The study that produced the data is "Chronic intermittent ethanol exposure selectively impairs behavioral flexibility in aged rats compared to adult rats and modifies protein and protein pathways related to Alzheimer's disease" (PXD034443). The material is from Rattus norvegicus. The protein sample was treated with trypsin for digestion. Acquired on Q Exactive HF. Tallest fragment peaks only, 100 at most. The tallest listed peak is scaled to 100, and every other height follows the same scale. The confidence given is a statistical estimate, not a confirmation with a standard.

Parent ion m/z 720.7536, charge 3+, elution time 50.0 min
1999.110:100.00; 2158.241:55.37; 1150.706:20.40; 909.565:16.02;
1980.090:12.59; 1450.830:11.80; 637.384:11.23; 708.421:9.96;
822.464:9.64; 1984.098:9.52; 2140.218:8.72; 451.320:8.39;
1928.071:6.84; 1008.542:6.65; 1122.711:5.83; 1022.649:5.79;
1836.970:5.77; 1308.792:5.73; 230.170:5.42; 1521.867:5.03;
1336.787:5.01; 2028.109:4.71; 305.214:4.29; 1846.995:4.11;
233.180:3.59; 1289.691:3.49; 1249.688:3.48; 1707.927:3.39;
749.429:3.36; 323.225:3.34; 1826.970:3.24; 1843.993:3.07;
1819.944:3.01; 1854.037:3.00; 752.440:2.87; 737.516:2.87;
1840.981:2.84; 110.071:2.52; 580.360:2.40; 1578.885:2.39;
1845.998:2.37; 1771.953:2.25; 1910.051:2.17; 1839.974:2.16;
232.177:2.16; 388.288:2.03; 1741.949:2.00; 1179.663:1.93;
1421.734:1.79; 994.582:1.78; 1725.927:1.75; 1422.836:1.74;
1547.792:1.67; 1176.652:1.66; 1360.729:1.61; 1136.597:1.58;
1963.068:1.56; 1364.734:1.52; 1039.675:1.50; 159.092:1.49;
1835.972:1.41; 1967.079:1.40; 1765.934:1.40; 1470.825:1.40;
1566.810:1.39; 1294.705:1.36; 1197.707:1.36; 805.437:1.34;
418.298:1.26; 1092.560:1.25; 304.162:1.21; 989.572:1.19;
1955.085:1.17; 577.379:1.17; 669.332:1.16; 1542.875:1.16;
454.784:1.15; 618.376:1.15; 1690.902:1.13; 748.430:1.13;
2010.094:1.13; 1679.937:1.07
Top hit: [+304.2071]-IAEMGRPILGEHTK[+304.2071] - 90%
Mods: a TMTpro tag on the N-terminus and a TMTpro tag on K14; Formula: C83[13C]14H164N22[15N]4O26S; Theoretical neutral mass: 2159.2382 Da; Intensity explained: 5%; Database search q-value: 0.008; Precursor neutral mass: 2159.239 Da; Residues the ladder does not order: A2-E3, M4-T13
Ion assignments:
- 451.320: y1
- 305.214: whole tag
- 110.071: Imm-H
- 1725.927: y13-NH3
- 418.298: b1
- 1542.875: y11
- 618.376: b3